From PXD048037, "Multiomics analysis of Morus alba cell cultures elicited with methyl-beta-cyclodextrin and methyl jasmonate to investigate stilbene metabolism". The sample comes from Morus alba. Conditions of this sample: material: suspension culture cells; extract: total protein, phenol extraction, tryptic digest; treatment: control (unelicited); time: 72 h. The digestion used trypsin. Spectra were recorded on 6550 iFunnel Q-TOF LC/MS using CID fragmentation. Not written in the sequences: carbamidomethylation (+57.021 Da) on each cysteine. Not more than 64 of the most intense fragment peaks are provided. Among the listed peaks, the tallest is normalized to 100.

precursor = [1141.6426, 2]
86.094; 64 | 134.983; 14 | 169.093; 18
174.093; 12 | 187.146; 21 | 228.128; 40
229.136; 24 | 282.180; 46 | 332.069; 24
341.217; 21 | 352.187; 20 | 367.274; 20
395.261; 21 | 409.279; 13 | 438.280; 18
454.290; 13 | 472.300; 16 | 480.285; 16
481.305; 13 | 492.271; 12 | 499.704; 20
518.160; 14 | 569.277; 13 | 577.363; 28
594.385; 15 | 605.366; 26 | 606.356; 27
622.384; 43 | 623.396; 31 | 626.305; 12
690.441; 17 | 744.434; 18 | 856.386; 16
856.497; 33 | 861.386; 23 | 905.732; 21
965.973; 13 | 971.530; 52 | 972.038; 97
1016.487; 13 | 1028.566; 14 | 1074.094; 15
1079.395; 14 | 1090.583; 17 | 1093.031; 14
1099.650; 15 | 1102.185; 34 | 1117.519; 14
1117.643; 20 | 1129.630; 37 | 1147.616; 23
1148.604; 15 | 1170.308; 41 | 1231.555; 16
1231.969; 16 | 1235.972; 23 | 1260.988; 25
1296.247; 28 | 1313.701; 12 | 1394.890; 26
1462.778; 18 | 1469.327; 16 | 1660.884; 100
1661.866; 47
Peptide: LNLPALPTTTIGSFPQTLELR (0.90)
Modifications: none | Formula: C104H172N26O31 | Monoisotopic mass: 2281.2682 Da | Precursor mass error: +1.1 ppm | Explained intensity: 38% | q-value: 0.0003 | Order not shown by the fragments: L1-L3, A5-L6, P7-T8, T9-I11, S13-F14, P15-R21
Fragment assignments: y7 at 856.497, y9 at 1090.583, y10 at 1147.616, y13 at 1462.778, y15 at 1660.884, y18²⁺ at 971.530, b3 at 341.217, b4 at 438.280, b6 at 622.384, b6-NH3 at 605.366, b11-H2O at 1117.643, int(LPA) at 282.180, int(LPAL) at 395.261, L/I immonium at 86.094, y18²⁺ M+1 at 972.038